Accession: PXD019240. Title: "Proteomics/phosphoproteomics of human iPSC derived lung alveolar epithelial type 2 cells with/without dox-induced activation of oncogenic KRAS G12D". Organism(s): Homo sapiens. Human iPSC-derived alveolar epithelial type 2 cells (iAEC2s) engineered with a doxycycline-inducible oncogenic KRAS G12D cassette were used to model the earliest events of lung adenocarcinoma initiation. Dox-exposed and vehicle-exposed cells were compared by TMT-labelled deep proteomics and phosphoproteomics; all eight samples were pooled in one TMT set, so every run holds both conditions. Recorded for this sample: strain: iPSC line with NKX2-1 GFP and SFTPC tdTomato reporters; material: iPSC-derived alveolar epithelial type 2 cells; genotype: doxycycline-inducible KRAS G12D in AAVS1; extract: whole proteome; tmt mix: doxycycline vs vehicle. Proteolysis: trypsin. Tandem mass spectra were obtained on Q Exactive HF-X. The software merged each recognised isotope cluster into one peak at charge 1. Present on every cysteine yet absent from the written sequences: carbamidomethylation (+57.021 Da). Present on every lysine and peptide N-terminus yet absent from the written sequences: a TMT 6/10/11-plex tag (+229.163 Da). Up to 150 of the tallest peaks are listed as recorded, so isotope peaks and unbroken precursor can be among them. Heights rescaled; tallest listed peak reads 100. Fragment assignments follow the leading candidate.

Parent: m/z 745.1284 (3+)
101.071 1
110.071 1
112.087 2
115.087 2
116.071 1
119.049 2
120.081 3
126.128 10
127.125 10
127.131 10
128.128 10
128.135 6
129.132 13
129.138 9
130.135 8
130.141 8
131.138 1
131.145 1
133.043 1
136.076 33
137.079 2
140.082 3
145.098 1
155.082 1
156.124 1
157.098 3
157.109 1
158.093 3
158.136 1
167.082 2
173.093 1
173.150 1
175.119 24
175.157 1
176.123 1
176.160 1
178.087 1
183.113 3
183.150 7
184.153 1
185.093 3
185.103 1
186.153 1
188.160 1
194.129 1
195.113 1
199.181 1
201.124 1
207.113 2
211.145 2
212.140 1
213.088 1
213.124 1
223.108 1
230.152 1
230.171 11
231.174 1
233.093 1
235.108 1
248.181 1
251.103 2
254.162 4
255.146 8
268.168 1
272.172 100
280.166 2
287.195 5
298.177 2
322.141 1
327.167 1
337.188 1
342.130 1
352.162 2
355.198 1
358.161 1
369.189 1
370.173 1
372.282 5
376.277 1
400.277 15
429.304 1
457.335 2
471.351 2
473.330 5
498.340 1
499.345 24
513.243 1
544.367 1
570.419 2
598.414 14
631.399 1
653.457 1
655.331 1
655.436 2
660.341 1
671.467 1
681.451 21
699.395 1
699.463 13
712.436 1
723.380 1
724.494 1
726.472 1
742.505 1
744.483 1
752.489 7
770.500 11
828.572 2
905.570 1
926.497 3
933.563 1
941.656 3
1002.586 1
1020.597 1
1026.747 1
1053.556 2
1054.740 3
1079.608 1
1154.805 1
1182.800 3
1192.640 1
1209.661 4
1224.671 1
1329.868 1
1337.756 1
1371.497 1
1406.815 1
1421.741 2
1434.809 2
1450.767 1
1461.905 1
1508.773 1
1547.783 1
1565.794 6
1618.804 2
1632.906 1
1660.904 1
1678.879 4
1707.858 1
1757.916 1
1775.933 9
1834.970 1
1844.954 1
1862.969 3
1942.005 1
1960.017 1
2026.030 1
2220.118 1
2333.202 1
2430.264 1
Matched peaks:
Q immonium: 101.071
F immonium: 120.081
tag reporter: 126.128
tag reporter: 127.125
tag reporter: 127.131
tag reporter: 128.128
tag reporter: 128.135
tag reporter: 129.132
tag reporter: 129.138
tag reporter: 130.135
tag reporter: 130.141
tag reporter: 131.138
tag reporter: 131.145
C(cam) immonium: 133.043
tag ion: 230.171
tag ion M+1: 231.174
y1: 376.277
y2: 473.330
y3: 544.367
y4: 631.399
y5-18: 726.472
b4: 828.572
b5: 941.656
a6: 1026.747
b6: 1054.740
a7: 1154.805
b7: 1182.800
b8: 1329.868
Peptide: AKIGLIQFCLSAPK
Assignment confidence: highly likely, 90%
Also possible: n/a
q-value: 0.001 | Source protein: T-complex protein 1 subunit delta (CCT4, P50991) | Residues: 244-257 | Protein's organism: Homo sapiens | Precursor neutral mass: 2232.363 Da